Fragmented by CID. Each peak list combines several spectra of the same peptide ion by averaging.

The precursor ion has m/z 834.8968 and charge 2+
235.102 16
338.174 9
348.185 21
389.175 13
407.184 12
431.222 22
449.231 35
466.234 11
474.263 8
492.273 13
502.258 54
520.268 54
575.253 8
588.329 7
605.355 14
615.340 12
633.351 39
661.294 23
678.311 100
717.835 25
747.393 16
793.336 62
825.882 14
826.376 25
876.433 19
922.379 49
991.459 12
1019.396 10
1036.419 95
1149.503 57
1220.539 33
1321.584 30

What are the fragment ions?
| m/z | ion |
|---|---|
| 338.174 | y2 +YR |
| 466.234 | y3 +Q |
| 678.311 | y5 +PD |
| 793.336 | y6 +D |
| 922.379 | y7 +E |
| 1036.419 | y8 +N |
| 1149.503 | y9 +L |
| 575.253 | y9(2+) |
| 1220.539 | y10 +A |
| 1321.584 | y11 +T |
| 661.294 | y11(2+) |
| 717.835 | y12(2+) +I |
| 235.102 | b2 +AY |
| 348.185 | b3 +I |
| 449.231 | b4 +T |
| 520.268 | b5 +A |
| 633.351 | b6 +L |
| 747.393 | b7 +N |
| 876.433 | b8 +E |
| 991.459 | b9 +D |
| 1019.396 | y8-NH3 |
| 431.222 | b4-H2O |
| 502.258 | b5-H2O |
| 615.340 | b6-H2O |
| 492.273 | a5 |
| 605.355 | a6 |
| 825.882 | parent-H2O(2+) |
| 826.376 | parent-NH3(2+) |

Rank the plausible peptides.
AYITALNEDPDQYR
How sure: very strong
Alternative assignments: none found